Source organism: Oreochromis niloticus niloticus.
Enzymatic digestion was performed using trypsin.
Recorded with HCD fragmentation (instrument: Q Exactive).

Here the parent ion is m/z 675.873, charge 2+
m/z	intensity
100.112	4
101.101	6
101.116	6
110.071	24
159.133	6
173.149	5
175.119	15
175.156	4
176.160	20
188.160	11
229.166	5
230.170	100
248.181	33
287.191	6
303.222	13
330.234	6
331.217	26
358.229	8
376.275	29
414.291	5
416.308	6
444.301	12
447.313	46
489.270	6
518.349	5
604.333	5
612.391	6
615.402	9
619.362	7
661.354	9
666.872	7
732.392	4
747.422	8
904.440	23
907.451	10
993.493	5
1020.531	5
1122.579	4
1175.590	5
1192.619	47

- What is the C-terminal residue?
  Lysine (K)

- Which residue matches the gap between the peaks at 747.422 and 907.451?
  The peaks are 160.029 apart, matching cysteine (C) with carbamidomethylation with residue mass 160.031.

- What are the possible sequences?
  (tmt)-TLC(cam)GAGDAK(tmt)
Chance of being right: 99%
Lower-ranked matches: none found

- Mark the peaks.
  y1 +K(tmt) = 376.275; y2 +A = 447.313; y4 +GD = 619.362; y6 +GA = 747.422; y7 +C(cam) = 907.451; y8 +L = 1020.531; b1 +(tmt)-T = 331.217; b2 +L = 444.301; b3 +C(cam) = 604.333; b4 +G = 661.354; b5 +A = 732.392; b7 +GD = 904.440; a1 = 303.222; a2 = 416.308; prec-H2O++ = 666.872; tag ion = 230.170

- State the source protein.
  Homogentisate 1,2-dioxygenase (HGD, A0A669CLR0), residues 132 to 140.